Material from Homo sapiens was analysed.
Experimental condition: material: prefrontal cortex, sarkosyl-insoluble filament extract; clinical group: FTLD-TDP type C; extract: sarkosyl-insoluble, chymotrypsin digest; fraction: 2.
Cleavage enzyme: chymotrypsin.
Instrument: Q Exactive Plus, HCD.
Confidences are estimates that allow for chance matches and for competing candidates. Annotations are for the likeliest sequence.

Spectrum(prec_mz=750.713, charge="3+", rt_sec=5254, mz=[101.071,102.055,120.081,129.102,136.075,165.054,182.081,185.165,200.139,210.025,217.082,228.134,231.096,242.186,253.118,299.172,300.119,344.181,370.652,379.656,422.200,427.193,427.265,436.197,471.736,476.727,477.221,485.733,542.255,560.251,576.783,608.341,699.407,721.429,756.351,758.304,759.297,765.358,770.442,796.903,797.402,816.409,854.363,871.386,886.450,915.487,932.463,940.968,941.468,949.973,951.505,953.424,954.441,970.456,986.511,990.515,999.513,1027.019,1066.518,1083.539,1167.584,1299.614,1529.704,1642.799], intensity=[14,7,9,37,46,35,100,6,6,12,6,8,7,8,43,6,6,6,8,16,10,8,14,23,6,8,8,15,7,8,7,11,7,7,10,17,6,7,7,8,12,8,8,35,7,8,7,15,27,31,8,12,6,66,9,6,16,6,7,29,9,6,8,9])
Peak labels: 182.081 = y1 +Y, 253.118 = y2 +A, 608.341 = y5 +KQV, 721.429 = y6 +L, 951.505 = y8 +TE, 1167.584 = y10 +SE, 758.304 = b6, 379.656 = b6^2, 871.386 = b7 +L, 436.197 = b7^2, 970.456 = b8 +V, 485.733 = b8^2, 1083.539 = b9 +I, 1299.614 = b11 +SE, 1529.704 = b13 +TE, 765.358 = b13^2, 1642.799 = b14 +L, 949.973 = b16^2 +KQ, 999.513 = b17^2 +V, 370.652 = b6-H2O^2, 854.363 = b7-NH3, 427.193 = b7-H2O^2, 953.424 = b8-NH3, 476.727 = b8-H2O^2, 477.221 = b8-NH3^2, 1066.518 = b9-NH3, 576.783 = b10-H2O^2, 756.351 = b13-H2O^2, 940.968 = b16-H2O^2, 941.468 = b16-NH3^2, 101.071 = a1, 200.139 = int. QV-CO, 217.082 = int. SE, 228.134 = int. QV, 231.096 = int. ET, 242.186 = int. LK, 299.172 = int. QVA, 344.181 = int. TEL, 427.265 = int. KQVA, 102.055 = E immonium, 136.075 = Y immonium
Peptide: QEDRNDLVISETELKQVAY (confident, 99%)
Monoisotopic mass: 2249.1176 Da | Share of listed intensity explained: 75% | Bond coverage: 10 of 18 | Protein: Adenylyl cyclase-associated protein 2 (CAP2, P40123) | Position in protein: 337-355